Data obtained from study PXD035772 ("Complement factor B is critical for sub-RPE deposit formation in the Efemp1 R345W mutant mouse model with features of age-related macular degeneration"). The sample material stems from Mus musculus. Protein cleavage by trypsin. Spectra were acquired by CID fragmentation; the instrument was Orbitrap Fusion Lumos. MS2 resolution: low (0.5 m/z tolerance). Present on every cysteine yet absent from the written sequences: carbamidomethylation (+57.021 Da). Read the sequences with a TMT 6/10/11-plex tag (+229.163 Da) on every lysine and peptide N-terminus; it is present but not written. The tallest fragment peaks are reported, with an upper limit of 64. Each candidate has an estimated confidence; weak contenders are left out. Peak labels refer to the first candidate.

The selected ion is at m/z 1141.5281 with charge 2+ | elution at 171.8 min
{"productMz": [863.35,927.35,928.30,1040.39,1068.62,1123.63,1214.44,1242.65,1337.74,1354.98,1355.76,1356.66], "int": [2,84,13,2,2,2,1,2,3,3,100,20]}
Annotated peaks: 927.35 -> y7; 928.30 -> y7 M+1; 1040.39 -> y8; 1068.62 -> b8; 1214.44 -> y10; 1242.65 -> b10; 1337.74 -> b11-H2O; 1355.76 -> b11; 1356.66 -> b11 M+1
ID: LDGNPLTQSSLPPDM[Oxidation]YEC 30%; else LDGNPLTQSSLP[Oxidation]PDMYEC 15%; else LDGNPLTQSSLPP[Oxidation]DMYEC 15%
Neutral mass: 2281.042 Da